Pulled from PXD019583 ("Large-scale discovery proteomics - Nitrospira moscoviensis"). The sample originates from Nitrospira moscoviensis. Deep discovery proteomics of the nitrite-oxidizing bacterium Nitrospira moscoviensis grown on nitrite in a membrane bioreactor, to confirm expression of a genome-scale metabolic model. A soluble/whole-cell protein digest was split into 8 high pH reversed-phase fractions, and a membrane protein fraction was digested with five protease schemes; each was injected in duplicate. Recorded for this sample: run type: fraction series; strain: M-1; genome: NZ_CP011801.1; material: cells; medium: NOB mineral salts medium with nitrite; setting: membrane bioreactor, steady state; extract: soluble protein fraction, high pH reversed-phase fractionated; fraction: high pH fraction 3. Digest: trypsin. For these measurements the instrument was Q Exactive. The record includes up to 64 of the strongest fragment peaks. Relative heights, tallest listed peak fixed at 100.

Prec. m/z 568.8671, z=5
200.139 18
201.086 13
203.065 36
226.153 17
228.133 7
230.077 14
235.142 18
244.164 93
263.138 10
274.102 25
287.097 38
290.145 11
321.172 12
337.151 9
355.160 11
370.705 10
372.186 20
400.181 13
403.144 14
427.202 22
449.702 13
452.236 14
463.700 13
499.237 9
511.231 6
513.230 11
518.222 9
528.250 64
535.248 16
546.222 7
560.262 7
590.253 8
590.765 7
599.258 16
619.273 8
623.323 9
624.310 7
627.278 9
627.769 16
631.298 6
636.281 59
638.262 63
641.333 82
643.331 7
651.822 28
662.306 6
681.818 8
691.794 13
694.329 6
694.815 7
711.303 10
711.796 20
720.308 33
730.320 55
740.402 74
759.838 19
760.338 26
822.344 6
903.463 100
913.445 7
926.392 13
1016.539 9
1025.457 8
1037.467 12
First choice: SDAESKGNHVGDGQGVGDNIYVITHDR
P(correct): 0.99
Molecular formula: C117H182N38O45; Theoretical neutral mass: 2839.3121 Da; Explained intensity: 60%; Cleavages seen: 17 of 26; From protein: Putative ferredoxin-like protein YfhL (yfhL, A0A0K2GJ12); Residues: 29-55; Organism: Nitrospira moscoviensis; Measured neutral mass: 2839.299 Da; Stretches of unproven order: S1-D2, S5-H9, G11-D12, G17-N19, D26-R27
Assigned peaks: 200.14 -> internal NI-28; 201.09 -> internal AE; 203.07 -> b2; 228.13 -> internal NI; 230.08 -> internal DN; 235.14 -> internal YV-28; 263.14 -> internal YV; 274.10 -> b3; 287.10 -> internal GDN; 290.15 -> y2; 321.17 -> y5^2; 370.71 -> y6^2; 400.18 -> internal GDNI; 403.14 -> b4; 427.20 -> y3; 452.24 -> y7^2; 463.70 -> b9^2; 513.23 -> b10^2; 528.25 -> y4; 590.25 -> b12-18^2; 599.26 -> b12^2; 624.31 -> y5-17; 627.77 -> b13^2; 641.33 -> y5; 651.82 -> y11^2; 691.79 -> b14^2; 711.30 -> b15-18^2; 711.80 -> b15-17^2; 720.31 -> b15^2; 740.40 -> y6; 903.46 -> y7; 926.39 -> b9; 1016.54 -> y8; 1025.46 -> b10